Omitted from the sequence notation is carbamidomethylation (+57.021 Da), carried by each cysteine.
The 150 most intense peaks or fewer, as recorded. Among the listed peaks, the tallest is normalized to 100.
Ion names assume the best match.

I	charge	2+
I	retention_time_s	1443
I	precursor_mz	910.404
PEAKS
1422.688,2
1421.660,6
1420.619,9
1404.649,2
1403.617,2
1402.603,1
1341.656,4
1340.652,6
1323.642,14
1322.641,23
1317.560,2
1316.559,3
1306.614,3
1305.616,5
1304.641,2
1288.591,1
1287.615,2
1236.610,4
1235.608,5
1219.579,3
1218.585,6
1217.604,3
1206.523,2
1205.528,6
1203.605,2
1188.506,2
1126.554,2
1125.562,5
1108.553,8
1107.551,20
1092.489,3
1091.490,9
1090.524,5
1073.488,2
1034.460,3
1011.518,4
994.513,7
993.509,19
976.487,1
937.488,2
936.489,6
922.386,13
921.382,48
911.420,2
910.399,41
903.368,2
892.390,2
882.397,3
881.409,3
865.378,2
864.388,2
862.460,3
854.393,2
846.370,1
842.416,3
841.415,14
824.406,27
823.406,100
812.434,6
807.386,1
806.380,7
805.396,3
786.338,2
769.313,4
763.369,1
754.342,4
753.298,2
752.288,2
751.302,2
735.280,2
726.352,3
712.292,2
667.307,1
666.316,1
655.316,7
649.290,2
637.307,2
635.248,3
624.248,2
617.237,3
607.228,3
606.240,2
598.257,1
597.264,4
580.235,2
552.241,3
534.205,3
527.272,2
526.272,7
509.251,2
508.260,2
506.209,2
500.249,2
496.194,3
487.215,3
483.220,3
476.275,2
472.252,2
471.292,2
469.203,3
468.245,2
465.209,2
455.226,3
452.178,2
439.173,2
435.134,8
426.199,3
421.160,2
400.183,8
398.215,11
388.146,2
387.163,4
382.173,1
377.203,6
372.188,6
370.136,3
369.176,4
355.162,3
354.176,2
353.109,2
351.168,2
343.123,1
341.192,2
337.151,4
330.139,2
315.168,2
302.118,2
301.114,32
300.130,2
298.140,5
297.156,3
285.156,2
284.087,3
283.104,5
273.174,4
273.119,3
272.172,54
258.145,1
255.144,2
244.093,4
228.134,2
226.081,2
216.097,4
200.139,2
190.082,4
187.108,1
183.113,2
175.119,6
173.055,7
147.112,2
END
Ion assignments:
ion	m/z
y1	175.119
y2	272.172
y3	439.173
y4	496.194
y5	624.248
y6	753.298
y8	921.382
y9	1034.460
y10	1091.490
y11	1205.528
y12^2	667.307
y13	1420.619
b2	173.055
b3	301.114
b4	400.183
b5	487.215
b8	786.338
y2-NH3	255.144
y3-H3PO4	341.192
y3-H2O	421.160
y4-H3PO4	398.215
y5-H3PO4	526.272
y5-H2O	606.240
y5-NH3	607.228
y6-H3PO4	655.316
y6-H2O	735.280
y7-H3PO4	726.352
y8-H3PO4	823.406
y8-H2O	903.368
y9-H3PO4	936.489
y10-H3PO4	993.509
y10-H2O	1073.488
y11-H3PO4	1107.551
y11-NH3	1188.506
y12-H3PO4	1235.608
y12-NH3	1316.559
y13-H3PO4	1322.641
y13-H2O	1402.603
b3-H2O	283.104
b3-NH3	284.087
b4-H2O	382.173
b5-H2O	469.203
b6-H2O	597.264
b7-NH3	712.292
b8-NH3	769.313
b9-H2O	881.409
b9-NH3	882.397
a3	273.119
a4	372.188
parent^2	910.399
int. VS	187.108
int. QV-CO	200.139
int. SQ	216.097
int. QV	228.134
int. DQ	244.093
int. NGL	285.156
int. QVS-H2O	297.156
int. PAE	298.140
int. QNG	300.130
int. QVS	315.168
int. SQN	330.139
int. SQNG	387.163
int. PAEQ	426.199
int. PAEQG	483.220
y2 iso1	273.174
b3 iso1	302.118
y5-H3PO4 iso1	527.272
y8-H3PO4 iso1	824.406
y8 iso1	922.386
y9-H3PO4 iso1	937.488
y10-H3PO4 iso1	994.513
y10 iso1	1092.489
y11-H3PO4 iso1	1108.553
y11 iso1	1206.523
y12-H3PO4 iso1	1236.610
y12-NH3 iso1	1317.560
y13-H3PO4 iso1	1323.642
y13-H2O iso1	1403.617
Best candidate: GDQVSQNGLPAEQGS[Phospho]PR
Confidence: 0.99
Modified residues: phosphorylation on S15
Elemental formula: C70H115N24O31P
Matched intensity: 75%
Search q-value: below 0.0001
Precursor neutral mass: 1818.793 Da
Order not shown by the fragments: G1-D2, P10-A11

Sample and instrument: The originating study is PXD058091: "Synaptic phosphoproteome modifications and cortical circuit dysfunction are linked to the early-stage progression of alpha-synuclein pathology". Taxonomy: Mus musculus. Recorded for this sample: strain: C57; material: sensorimotor cortex homogenate; treatment: alpha-synuclein preformed fibrils; time: 3 months post-injection; extract: phosphopeptide enrichment (PolyMAC). The protease here was trypsin. Recorded with HCD fragmentation (instrument: Orbitrap Fusion Lumos).